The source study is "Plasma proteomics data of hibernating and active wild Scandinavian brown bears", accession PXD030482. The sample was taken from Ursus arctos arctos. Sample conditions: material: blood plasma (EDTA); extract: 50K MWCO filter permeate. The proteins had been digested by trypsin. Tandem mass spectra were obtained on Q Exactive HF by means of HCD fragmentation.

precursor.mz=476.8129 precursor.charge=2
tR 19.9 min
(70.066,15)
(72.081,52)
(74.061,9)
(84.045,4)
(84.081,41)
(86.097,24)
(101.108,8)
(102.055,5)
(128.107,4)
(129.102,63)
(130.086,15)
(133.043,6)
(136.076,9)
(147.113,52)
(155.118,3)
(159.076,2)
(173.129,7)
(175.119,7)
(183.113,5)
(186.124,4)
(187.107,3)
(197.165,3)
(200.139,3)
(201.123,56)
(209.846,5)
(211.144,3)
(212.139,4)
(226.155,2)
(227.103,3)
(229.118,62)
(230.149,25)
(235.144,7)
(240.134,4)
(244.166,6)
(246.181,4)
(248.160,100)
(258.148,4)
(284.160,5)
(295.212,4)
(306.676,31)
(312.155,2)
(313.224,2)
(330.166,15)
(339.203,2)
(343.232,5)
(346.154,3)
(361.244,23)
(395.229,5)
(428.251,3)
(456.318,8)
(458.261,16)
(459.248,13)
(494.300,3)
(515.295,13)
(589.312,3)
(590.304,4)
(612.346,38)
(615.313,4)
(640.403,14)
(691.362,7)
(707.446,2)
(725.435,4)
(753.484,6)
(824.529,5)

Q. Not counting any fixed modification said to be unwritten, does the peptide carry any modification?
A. None.

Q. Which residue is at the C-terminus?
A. Lysine [K].

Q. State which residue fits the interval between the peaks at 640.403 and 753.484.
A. A gap of 113.081 fits leucine or isoleucine (L/I), residue mass 113.084.

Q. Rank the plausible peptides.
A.
- KALPSPIVK	0.99

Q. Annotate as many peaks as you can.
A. y1-H2O+ (129.102), imm V (72.081), y1+ (147.113), imm K-NH3 (84.081), imm L/I (86.097), imm P (70.066), y1-NH3+ (130.086), y6+ (640.403), a1+ (101.108), y4+ (456.318), y7+ (753.484), b2-NH3+ (183.113), int LPSP (395.229), y8+ (824.529), y2+ (246.181), b3-H2O+ (295.212), b2+ (200.139), int PSPIV (494.300), b7+ (707.446), b3+ (313.224)

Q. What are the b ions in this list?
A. b2, b3 and b7.

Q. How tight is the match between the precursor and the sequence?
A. Taking 476.8131 as the calculated m/z, the error equals -0.5 ppm.

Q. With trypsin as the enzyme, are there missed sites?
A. 1, C-terminal to K1.

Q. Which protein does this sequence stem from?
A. Ig-like domain-containing protein (A0A452UW45, Ursus maritimus), residues 198 to 206 (shared; other genes: 5).